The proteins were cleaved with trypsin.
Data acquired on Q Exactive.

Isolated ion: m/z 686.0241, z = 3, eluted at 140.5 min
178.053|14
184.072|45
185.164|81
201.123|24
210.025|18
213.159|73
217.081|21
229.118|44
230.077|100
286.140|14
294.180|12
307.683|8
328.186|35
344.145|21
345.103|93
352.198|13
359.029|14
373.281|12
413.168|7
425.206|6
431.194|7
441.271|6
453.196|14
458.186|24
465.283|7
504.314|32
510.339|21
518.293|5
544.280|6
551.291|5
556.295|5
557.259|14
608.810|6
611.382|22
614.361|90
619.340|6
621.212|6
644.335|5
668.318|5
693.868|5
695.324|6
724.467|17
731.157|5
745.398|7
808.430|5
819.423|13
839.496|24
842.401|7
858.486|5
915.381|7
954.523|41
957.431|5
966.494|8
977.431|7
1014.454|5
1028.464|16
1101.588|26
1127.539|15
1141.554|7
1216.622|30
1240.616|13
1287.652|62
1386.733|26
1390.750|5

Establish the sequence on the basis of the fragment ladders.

From precursor m/z 686.0241 and charge 3+, the neutral mass comes to 2055.050 Da.

y series from the C-terminal end, starting value H2O + H+ (19.018):
y(n) 373.281: +354.263 = an unassigned stretch
y(n) 510.339: +137.058 = H
y(n) 611.382: +101.043 = T
y(n) 724.467: +113.085 = L/I
y(n) 839.496: +115.029 = D
y(n) 954.523: +115.027 = D
y(n) 1101.588: +147.065 = F
y(n) 1216.622: +115.034 = D
y(n) 1287.652: +71.030 = A
y(n) 1386.733: +99.081 = V
Final y -> MH+: 669.32 = an unassigned stretch

With a proton (1.007) as the starting point, the b ladder from the N-terminus reads:
b2 230.077: +229.070 = maybe D + N; order not shown
b3 345.103: +115.026 = D
b4 458.186: +113.083 = L/I
b5 557.259: +99.073 = V

b 557.259 plus y 1386.733 differs from the neutral mass plus two protons by 113.07 = L/I

These steps get as far as (229.070 Da)DLVLVADFDDLTH(354.263 Da), leaving the gaps open. I and L are not distinguished.

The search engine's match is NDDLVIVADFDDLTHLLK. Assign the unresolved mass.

The gap of 229.070 is ND, calculated 229.070.
The gap of 354.263 is LLK, calculated 354.263.
Peptide mass: 2055.052 Da (calculated).

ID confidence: 99%
Ions assigned: 230.077 = b2; 345.103 = b3; 185.164 = int. LV-28; 213.159 = int. LV; 1287.652 = y11; 229.118 = int. DL; 954.523 = y8; 328.186 = int. DLV; 1216.622 = y10; 1386.733 = y12; 1101.588 = y9; 201.123 = int. DL-28; 458.186 = b4; 839.496 = y7; 611.382 = y5; 344.145 = int. DDL; 510.339 = y4; 724.467 = y6; 286.140 = int. VAD; 557.259 = b5; 352.198 = int. LTH; 373.281 = y3; 842.401 = b15(2+); 465.283 = int. LTHL; 441.271 = int. DLVI; 608.810 = y10(2+); 644.335 = y11(2+); 693.868 = y12(2+); 551.291 = y9(2+)